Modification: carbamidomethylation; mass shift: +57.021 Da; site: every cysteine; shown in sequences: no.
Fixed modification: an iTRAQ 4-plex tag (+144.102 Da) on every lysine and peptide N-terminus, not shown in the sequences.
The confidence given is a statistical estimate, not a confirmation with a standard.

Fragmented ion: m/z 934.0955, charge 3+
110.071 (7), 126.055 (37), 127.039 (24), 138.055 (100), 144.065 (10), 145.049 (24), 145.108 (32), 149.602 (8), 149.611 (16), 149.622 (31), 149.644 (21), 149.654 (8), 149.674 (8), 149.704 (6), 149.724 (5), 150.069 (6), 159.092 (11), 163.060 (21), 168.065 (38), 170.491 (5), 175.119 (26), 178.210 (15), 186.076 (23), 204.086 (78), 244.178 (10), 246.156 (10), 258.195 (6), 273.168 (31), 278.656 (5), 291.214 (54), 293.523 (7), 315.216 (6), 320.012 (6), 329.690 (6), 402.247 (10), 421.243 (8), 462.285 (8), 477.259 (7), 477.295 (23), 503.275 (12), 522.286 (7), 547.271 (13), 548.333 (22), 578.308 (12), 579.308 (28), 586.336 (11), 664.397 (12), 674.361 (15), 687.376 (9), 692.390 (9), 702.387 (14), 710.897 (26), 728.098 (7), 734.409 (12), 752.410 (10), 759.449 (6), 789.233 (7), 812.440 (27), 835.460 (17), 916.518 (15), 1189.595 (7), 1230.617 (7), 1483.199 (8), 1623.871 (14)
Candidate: VIN(+1378.48)DTWAWK as its M+1 isotope - 90%
PTMs: an N-glycan of composition HexNAc2Hex6 on N3
Monoisotopic mass: 2798.2511 Da
Backbone bonds with an ion: 6 of 8
From protein: Hypoxia up-regulated protein 1 (Hyou1, Q9JKR6)
Species: Mus musculus
Ion assignments:
291.214	y1
477.295	y2
548.333	y3
734.409	y4
835.460	y5
244.178	b1
586.336	b4
687.376	b5
138.055	ox HexNAc fragment
144.065	ox HexNAc fragment
168.065	ox HexNAc-2H2O
186.076	ox HexNAc-H2O
204.086	ox HexNAc
710.897	Y0^2
812.440	Y1^2
1623.871	Y1
159.092	imm(W)
145.108	intact tag

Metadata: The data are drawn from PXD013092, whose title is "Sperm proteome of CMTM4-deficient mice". Organism of origin: Mus musculus. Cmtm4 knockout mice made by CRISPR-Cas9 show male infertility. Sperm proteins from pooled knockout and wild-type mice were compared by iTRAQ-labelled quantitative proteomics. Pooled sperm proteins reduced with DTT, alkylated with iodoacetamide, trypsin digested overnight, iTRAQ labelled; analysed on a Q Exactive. Sample details: material: sperm; itraq mix: Cmtm4 knockout and wild type. Protein cleavage by trypsin. Acquisition was done on Q Exactive.